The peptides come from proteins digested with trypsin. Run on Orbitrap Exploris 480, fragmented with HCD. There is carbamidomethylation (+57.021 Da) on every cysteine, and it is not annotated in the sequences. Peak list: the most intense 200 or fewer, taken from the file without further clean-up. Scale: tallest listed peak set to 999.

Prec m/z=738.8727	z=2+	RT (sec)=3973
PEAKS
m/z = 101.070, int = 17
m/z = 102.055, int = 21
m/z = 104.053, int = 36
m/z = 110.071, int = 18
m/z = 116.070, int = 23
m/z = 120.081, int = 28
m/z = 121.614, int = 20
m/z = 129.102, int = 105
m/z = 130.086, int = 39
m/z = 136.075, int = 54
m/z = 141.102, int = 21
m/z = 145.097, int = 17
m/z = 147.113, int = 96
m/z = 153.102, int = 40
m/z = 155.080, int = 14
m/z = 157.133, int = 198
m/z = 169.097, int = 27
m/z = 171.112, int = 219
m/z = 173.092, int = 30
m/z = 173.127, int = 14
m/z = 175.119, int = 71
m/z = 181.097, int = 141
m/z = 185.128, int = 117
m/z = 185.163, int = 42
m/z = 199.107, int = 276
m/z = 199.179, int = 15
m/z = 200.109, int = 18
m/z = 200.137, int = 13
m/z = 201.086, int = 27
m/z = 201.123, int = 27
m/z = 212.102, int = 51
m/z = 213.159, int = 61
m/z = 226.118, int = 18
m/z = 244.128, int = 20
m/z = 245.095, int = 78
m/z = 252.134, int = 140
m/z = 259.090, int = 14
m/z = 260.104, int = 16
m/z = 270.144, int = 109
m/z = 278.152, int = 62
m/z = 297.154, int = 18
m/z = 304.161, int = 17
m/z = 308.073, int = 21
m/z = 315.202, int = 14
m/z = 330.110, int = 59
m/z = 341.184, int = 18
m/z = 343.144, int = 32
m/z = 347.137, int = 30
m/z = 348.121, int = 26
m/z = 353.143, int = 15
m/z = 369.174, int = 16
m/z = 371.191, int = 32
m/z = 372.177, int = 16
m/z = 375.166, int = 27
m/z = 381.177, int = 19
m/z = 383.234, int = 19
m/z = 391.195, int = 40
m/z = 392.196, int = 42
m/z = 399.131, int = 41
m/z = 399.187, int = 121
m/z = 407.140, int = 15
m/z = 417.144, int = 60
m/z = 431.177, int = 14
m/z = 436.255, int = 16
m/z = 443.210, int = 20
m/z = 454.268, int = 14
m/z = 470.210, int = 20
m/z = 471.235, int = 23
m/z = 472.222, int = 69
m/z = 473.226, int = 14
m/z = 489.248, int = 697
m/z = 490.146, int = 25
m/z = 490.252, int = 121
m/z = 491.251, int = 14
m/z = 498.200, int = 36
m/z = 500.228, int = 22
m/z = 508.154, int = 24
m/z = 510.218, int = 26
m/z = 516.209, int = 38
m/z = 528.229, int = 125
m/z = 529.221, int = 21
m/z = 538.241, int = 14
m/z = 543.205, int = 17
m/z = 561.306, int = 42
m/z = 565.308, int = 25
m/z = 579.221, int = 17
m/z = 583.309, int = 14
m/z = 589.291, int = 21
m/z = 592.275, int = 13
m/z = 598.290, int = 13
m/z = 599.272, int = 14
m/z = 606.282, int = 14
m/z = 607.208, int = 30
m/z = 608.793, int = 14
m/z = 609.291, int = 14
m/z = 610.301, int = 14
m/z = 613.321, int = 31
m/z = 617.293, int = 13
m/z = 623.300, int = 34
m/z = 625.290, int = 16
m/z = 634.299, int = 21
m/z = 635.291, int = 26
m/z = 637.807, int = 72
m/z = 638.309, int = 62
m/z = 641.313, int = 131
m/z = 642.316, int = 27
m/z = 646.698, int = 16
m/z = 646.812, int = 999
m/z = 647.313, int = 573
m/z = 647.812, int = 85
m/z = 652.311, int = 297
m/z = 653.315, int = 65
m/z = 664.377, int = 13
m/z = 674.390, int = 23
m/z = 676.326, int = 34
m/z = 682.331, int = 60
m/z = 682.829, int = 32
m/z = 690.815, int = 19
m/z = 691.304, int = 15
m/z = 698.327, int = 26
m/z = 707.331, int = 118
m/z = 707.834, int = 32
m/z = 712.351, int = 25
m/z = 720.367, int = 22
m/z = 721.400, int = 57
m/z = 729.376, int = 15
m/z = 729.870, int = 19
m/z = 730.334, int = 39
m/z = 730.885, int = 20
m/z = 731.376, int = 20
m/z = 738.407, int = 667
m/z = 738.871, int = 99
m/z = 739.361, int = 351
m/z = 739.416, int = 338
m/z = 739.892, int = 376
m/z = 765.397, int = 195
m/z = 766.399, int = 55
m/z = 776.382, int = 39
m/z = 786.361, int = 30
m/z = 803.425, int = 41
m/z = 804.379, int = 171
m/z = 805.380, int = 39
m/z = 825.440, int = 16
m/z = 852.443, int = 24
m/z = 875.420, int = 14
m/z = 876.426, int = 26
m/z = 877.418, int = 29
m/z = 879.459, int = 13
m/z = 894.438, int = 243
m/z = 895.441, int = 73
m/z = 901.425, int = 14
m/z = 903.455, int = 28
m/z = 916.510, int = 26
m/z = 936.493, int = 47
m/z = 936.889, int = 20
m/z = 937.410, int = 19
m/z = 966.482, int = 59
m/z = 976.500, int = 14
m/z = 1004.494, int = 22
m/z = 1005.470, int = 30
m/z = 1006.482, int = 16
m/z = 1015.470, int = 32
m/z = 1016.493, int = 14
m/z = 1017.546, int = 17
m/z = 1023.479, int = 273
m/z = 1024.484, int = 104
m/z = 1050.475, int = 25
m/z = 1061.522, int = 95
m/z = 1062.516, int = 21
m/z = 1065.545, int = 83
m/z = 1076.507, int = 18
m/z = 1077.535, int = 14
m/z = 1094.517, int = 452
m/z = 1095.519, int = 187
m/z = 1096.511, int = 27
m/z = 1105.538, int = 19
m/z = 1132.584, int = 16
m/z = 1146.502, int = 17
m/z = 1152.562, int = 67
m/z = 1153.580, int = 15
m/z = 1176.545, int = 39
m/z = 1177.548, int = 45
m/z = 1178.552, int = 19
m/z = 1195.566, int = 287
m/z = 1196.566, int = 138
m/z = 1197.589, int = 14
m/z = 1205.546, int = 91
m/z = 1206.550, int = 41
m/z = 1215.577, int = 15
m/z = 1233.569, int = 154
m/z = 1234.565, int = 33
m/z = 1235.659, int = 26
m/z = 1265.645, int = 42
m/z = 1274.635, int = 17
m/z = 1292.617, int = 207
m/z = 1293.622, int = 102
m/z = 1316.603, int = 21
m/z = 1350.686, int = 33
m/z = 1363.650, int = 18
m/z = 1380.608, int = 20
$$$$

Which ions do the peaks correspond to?
y1 +K at 147.113 | y2 +M at 278.152 | y3 +N at 392.196 | y4 +P at 489.248 | y5 +Y at 652.311 | y6 +L at 765.397 | y7 +E at 894.438 | y8 +E at 1023.479 | y9 +A at 1094.517 | y10 +T at 1195.566 | y10++ at 598.290 | y11 +P at 1292.617 | y11++ at 646.812 | y12 +A at 1363.650 | y12++ at 682.331 | b2 +LA at 185.128 | b5 +PTA at 454.268 | b6 +E at 583.309 | b7 +E at 712.351 | b8 +L at 825.440 | y1-H2O at 129.102 | y1-NH3 at 130.086 | y3-NH3 at 375.166 | y4-H2O at 471.235 | y4-NH3 at 472.222 | y5-NH3 at 635.291 | y7-H2O at 876.426 | y7-NH3 at 877.418 | y8-H2O at 1005.470 | y9-H2O at 1076.507 | y10-H2O at 1177.548 | y11-H2O++ at 637.807 | b5-H2O at 436.255 | a2 at 157.133 | parent-H2O++ at 729.870 | parent++ at 738.871 | internal AP-CO at 141.102 | internal TA-CO at 145.097 | internal TA-H2O at 155.080 | internal AP at 169.097 | internal PT-CO at 171.112 | internal TA at 173.092 | internal PT-H2O at 181.097 | internal PT at 199.107 | internal AE at 201.086 | internal PN at 212.102 | internal APT-H2O at 252.134 | internal EE at 259.090 | internal APT at 270.144 | internal APTA at 341.184 | internal PNM at 343.144 | internal EEL at 372.177 | internal PTAE at 399.187 | internal TAEE at 431.177 | internal AEEL at 443.210 | internal PTAEE at 528.229 | internal PTAEEL at 641.313 | immonium E at 102.055 | immonium M at 104.053 | immonium Y at 136.075 | internal PT isotope at 200.109 | y4-NH3 isotope at 473.226 | y4 isotope at 490.252 | y4 2nd isotope at 491.251 | y11-H2O++ isotope at 638.309 | internal PTAEEL isotope at 642.316 | y11++ isotope at 647.313 | y11++ 2nd isotope at 647.812 | y5 isotope at 653.315 | y12++ isotope at 682.829 | y6 isotope at 766.399 | y7 isotope at 895.441 | y8-H2O isotope at 1006.482 | y8 isotope at 1024.484 | y9 isotope at 1095.519 | y10-H2O isotope at 1178.552 | y10 isotope at 1196.566 | y11 isotope at 1293.622

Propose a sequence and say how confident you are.
LAPTAEELYPNMK
Certainty: 99%
Next best: none found
Likely interfering peptide: VLLSEGNTVYGVAR (2+), giving y1 at 175.119 | b2 at 213.159 | y5 at 565.308 | y6 at 664.377 | y9 at 936.493 | y11 at 1152.562 | y12 at 1265.645